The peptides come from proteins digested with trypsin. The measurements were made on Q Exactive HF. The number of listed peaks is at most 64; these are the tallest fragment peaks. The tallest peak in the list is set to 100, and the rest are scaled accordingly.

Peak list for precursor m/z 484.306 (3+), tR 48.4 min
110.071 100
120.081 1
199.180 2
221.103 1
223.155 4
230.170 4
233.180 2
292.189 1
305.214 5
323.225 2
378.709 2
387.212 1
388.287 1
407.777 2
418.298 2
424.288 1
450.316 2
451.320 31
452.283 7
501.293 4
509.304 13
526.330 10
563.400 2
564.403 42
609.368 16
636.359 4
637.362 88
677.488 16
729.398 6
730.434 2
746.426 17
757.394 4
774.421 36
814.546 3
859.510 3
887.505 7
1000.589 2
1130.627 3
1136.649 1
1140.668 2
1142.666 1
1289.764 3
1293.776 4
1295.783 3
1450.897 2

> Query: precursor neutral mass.
It comes to 1449.896 Da, via (m/z − 1.00728) × 3.

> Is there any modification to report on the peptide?
Yes, this peptide has a TMTpro tag on the N-terminus and a TMTpro tag on K7.

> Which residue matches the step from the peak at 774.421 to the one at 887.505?
It works out to 113.084, which fits leucine or isoleucine (L/I) (residue mass 113.084).

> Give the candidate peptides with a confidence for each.
[TMTpro]-FGQHLIK[TMTpro]
Assignment confidence: 99%

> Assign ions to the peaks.
110.071  H immonium
637.362  b(3)
564.403  y(2)
774.421  b(4)
451.320  y(1)
746.426  a(4)
609.368  a(3)
677.488  y(3)
509.304  b(2)
452.283  b(1)
887.505  b(5)
305.214  tag ion
757.394  b(4)-NH3
859.510  a(5)
814.546  y(4)
407.777  y(4)++
378.709  b(4)-H2O++
1000.589  b(6)
1450.897  precursor
424.288  a(1)
120.081  F immonium

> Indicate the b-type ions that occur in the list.
b1, b2, b3, b4, b5 and b6.

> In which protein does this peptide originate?
Bis(5'-adenosyl)-triphosphatase (Fhit, Q9JIX3), residues 5 to 11.

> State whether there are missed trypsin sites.
It has none.

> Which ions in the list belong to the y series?
y1, y2, y3 and y4.